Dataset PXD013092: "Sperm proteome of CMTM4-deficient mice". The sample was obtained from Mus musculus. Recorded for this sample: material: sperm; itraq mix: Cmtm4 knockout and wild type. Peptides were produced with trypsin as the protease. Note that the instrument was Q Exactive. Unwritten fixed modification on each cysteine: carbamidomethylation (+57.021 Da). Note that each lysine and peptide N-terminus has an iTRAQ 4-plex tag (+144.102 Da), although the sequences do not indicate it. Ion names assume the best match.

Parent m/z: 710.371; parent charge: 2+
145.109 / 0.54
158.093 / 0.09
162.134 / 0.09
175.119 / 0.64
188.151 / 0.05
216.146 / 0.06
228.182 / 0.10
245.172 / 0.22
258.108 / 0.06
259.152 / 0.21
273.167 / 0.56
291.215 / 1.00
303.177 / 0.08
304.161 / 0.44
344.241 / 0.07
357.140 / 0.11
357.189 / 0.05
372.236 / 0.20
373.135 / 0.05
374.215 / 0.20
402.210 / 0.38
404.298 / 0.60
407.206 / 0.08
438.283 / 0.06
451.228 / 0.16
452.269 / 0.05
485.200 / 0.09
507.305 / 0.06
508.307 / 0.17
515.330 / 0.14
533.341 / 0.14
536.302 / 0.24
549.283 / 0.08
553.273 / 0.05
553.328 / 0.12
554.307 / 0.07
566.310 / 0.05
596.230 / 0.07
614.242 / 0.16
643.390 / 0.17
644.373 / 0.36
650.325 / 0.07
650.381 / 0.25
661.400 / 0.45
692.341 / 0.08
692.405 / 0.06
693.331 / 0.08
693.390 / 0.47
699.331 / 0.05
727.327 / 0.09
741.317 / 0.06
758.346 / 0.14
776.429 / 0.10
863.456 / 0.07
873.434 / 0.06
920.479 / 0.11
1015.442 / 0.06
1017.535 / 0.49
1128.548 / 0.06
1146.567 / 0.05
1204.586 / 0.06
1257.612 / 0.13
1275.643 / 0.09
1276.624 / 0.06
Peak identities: y1 (175.119), y3 (374.215), y11 (1204.586), b1 (216.146), b2 (303.177), y1-NH3 (158.093), y3-NH3 (357.189), a1 (188.151), whole tag (145.109)
First choice: ASTALSNEQQAR
How sure: 90%
Lower-ranked matches: none
Modified residues: only the fixed ones; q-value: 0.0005; From protein: Nucleoprotein TPR (Tpr, F6ZDS4)